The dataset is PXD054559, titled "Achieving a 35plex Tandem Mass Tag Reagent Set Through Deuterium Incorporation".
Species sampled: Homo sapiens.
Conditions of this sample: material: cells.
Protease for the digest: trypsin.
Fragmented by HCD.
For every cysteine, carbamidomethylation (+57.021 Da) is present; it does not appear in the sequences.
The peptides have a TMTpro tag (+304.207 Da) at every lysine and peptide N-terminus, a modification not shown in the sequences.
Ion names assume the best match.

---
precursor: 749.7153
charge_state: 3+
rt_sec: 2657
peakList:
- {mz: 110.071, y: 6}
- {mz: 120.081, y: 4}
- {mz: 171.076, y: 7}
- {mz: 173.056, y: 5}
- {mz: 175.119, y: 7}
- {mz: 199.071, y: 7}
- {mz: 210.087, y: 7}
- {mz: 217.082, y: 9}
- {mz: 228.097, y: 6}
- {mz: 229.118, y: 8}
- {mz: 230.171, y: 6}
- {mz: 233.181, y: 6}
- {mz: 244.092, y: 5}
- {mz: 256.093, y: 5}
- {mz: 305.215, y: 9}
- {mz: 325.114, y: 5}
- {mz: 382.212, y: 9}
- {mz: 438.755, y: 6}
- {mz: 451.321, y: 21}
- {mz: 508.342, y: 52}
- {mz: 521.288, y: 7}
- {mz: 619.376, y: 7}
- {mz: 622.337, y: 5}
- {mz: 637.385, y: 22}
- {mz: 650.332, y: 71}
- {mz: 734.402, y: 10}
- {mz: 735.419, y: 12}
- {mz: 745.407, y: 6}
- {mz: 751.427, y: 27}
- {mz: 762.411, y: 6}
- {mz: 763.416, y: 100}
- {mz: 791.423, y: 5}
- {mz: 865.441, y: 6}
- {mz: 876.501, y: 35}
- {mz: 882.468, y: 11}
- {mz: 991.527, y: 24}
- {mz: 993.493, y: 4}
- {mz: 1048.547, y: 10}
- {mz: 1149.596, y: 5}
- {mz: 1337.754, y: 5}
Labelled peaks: y1 +K (451.321), y2 +G (508.342), y3 +E (637.385), y4 +N (751.427), y5 +M (882.468), b2 +SE (521.288), b3 +E (650.332), b4 +I (763.416), b5 +I (876.501), b6 +D (991.527), b7 +G (1048.547), b8 +T (1149.596), y3-H2O (619.376), y4-NH3 (734.402), y5-NH3 (865.441), y6-H2O (993.493), b4-H2O (745.407), a3 (622.337), a4 (735.419), internal DG (173.056), internal SE-H2O (199.071), internal SE (217.082), internal ID (229.118), internal NE (244.092), whole tag (305.215)
Top hit: SEEIIDGTSEMNEGK (prob. 0.99)
Chemical formula: C81[13C]14H157N19[15N]4O36S; Calculated mass: 2246.1233 Da; Explained intensity: 84%; Backbone bonds with an ion: 12 of 14; Protein match: Sp110 nuclear body protein (SP110, Q9HB58); Residues: 348-362; Observed mass: 2246.124 Da; Stretches of unproven order: S1-E2, S9-E10